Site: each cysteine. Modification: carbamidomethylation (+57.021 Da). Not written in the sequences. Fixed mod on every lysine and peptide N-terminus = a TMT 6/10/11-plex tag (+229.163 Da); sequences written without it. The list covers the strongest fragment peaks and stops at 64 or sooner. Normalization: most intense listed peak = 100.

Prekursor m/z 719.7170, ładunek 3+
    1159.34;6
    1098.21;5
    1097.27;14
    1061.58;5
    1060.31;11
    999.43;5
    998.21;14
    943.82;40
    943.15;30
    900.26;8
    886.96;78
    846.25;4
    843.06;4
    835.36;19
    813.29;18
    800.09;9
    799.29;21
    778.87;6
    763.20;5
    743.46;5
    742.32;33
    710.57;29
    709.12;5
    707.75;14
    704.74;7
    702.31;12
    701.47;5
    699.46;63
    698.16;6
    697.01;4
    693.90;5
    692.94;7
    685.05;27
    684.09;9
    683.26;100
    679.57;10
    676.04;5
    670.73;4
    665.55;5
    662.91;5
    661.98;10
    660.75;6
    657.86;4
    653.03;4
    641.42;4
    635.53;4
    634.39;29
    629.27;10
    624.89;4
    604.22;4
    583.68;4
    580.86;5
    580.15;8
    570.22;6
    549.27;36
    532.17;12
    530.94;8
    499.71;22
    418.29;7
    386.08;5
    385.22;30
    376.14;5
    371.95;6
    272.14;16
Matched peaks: y2+ +PR at 272.14, y3+ +L at 385.22, y4+ +F at 532.17, y6+ +PL at 742.32, y7+ +G at 799.29, y8+ +T at 900.26, y9+ +C at 1060.31, y9++ at 530.94, y10++ +V at 580.15, y11++ +Y at 661.98, b5+ at 835.36, b6+ +Y at 998.21, b6++ at 499.71, b7+ +V at 1097.27, b7++ at 549.27, b8++ +C at 629.27, b9++ +T at 679.57, b12++ +GPL at 813.29, b13++ +F at 886.96, b14++ +L at 943.82, y12-H2O++ at 702.31, b3-H2O+ at 604.22, b9-H2O++ at 670.73, b10-H2O++ at 699.46, y3+ M+1 at 386.08, y6+ M+1 at 743.46, y7+ M+1 at 800.09, b7+ M+1 at 1098.21
Proposed peptides:
- TYQNVYVCTGPLFLPR, probability 0.99
Modifications: only the fixed ones
Formula: C97[13C]4H154N23[15N]O26S
Mass error: +0.0 ppm
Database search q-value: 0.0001
Protein match: Endonuclease G, mitochondrial (Endog, O08600)
Protein positions: 186-201
Taxon: Mus musculus
Precursor neutral mass: 2156.129 Da
Order not fixed by the main ion series: T1-V5, P11-L12, P15-R16

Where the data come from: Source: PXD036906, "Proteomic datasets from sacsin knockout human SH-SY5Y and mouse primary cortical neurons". This one is from Mus musculus. Proteins were cut into peptides with trypsin. Fragmentation type: CID. Fragment m/z values are accurate only to about 0.5.